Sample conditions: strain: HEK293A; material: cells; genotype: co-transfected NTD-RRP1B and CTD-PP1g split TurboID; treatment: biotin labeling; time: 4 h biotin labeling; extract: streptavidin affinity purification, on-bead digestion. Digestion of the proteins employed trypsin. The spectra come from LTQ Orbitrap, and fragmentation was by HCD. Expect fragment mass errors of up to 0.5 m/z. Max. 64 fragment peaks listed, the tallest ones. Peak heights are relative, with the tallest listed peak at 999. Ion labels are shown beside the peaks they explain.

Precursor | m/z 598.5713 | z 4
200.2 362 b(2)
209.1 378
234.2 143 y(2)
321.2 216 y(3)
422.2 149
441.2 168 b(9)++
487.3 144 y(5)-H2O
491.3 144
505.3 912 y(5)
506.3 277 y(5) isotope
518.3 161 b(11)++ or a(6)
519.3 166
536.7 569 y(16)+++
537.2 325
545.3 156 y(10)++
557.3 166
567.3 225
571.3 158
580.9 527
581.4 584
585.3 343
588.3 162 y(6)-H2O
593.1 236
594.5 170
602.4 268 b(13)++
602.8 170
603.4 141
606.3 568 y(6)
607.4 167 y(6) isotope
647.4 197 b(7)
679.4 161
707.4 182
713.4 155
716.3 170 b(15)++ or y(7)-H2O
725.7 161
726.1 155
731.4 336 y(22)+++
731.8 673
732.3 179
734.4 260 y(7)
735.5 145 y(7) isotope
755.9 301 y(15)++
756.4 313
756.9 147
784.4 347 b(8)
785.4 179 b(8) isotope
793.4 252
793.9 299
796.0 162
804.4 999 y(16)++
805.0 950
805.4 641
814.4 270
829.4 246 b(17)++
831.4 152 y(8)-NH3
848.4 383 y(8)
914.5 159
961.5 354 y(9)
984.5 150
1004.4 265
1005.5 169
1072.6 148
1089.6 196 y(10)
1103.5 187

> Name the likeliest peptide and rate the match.
AKSSTATHPPGPAVQLNKTPSSSK, high, 99%

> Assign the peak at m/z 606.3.
That peak, m/z 606.3, is y(6): the last 6 residues (TPSSSK), charge 1+.

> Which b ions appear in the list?
b2, b7, b8, b9, b13 and b17.